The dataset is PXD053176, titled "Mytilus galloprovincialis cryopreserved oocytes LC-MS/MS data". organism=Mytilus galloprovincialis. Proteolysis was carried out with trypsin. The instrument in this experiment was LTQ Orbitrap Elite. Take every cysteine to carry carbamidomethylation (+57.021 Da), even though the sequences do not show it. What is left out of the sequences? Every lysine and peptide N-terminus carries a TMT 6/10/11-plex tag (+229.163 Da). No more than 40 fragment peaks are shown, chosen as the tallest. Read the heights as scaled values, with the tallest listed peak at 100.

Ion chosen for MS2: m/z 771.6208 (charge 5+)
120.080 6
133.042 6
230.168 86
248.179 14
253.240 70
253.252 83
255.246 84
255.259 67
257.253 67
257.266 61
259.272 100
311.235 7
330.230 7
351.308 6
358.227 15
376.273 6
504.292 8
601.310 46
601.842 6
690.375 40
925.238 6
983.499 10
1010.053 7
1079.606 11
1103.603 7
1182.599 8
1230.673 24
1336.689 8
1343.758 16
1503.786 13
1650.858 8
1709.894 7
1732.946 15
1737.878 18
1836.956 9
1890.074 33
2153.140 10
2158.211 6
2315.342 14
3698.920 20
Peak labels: 230.17 [tag ion]; 690.38 [y4]; 1890.07 [y10]; 358.23 [b1]; 1336.69 [y7]; 1010.05 [y11^2]; 330.23 [a1]; 120.08 [F immonium]; 376.27 [y1]; 133.04 [C(cam) immonium]
Peptide candidates:
1. QQNGKSQICFSVEPVKECKPGCK, 90%
Formula: C153[13C]20H286N39[15N]5O47S3 | Calculated monoisotopic mass: 3853.1027 Da | Precursor mass error: -9.1 ppm | Backbone bonds with an ion: 6 of 22 | Protein's organism: Mytilus galloprovincialis | Observed mass: 3853.068 Da | Stretches of unproven order: Q2-V12, P14-K16, E17-K19, P20-C22